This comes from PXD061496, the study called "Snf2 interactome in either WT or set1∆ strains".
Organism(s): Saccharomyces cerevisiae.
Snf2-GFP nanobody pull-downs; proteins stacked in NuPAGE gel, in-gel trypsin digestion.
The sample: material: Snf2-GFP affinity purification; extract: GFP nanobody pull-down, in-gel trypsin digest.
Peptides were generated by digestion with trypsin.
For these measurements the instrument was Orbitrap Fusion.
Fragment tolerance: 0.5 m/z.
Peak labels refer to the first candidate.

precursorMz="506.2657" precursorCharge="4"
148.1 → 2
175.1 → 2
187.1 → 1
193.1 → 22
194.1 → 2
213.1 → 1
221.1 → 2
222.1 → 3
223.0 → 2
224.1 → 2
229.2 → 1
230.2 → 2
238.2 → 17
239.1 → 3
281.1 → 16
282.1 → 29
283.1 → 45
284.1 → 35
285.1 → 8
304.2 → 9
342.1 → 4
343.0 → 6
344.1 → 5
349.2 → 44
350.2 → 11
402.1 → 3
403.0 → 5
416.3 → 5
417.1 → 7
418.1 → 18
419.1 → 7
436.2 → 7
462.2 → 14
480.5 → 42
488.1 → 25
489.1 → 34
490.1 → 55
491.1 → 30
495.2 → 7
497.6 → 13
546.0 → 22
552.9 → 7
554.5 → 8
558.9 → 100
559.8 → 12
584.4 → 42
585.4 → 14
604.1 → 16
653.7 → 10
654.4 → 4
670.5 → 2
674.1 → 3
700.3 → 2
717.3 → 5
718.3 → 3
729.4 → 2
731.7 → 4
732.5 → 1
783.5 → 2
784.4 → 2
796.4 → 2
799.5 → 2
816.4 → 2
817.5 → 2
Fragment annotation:
a1+ 193.1
b1+ 221.1
b4++ 281.1
b2+ 349.2
b2+ iso1 350.2
y4+ 416.3
a3+ 418.1
b12+++ 480.5
y14+++ 488.1
y10++ 554.5
y16+++ 558.9
y6+ 584.4
y6+ iso1 585.4
y11++ 604.1
y12++ or b11-H2O++ 653.7
b6-NH3+ 700.3
b6+ 717.3
b6+ iso1 718.3
y14++ 731.7
b7+ 816.4
Top hit: (+57.02)-YQPDGVVVHRDDPALVGK, probability 80%